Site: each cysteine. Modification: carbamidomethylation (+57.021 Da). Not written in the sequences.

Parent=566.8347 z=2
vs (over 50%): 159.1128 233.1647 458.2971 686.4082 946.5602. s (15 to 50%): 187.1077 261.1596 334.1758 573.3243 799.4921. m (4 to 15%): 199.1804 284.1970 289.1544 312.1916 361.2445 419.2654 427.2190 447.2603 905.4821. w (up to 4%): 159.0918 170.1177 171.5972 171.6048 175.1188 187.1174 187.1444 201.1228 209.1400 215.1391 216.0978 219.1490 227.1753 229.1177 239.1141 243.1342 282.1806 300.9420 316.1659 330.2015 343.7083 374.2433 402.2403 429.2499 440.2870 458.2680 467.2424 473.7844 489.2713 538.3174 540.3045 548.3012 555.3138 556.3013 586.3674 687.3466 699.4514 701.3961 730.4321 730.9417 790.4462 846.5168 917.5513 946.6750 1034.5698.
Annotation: 159.1128 -> a(2) | 187.1077 -> b(2) | 199.1804 -> internal-II-CO | 201.1228 -> internal-ID-CO | 227.1753 -> internal-II | 229.1177 -> internal-ID | 233.1647 -> internal-FI-CO | 261.1596 -> internal-FI | 284.1970 -> internal-PK(hib)-CO | 312.1916 -> internal-PK(hib) | 316.1659 -> b(3)-H2O | 334.1758 -> b(3) | 343.7083 -> y(5) 2+ | 361.2445 -> y(2) | 374.2433 -> internal-FII | 419.2654 -> a(4) | 427.2190 -> internal-DPK(hib) | 429.2499 -> b(4)-H2O | 440.2870 -> y(3)-H2O | 447.2603 -> b(4) | 458.2971 -> y(3) | 473.7844 -> y(7) 2+ | 489.2713 -> internal-FIID | 540.3045 -> internal-IDPK(hib) | 555.3138 -> y(4)-H2O | 556.3013 -> y(4)-NH3 | 573.3243 -> y(4) | 686.4082 -> y(5) | 799.4921 -> y(6) | 946.5602 -> y(7)
First choice: SVFIIDPK(hib)K [0.85]
PTMs: hydroxyisobutyrylation on K8
Elemental formula: C54H89N11O15
Theoretical neutral mass: 1131.6540 Da
Error: +0.8 ppm
Share of listed intensity explained: 91%

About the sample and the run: Experimental condition: organism: Botrytis cinerea; strain: B05.10; material: mycelium; genotype: wild type; medium: YEPD; extract: anti-lactyllysine enriched tryptic peptides. The peptides result from digestion with trypsin. The instrument was Q Exactive HF, and the fragmentation method was HCD.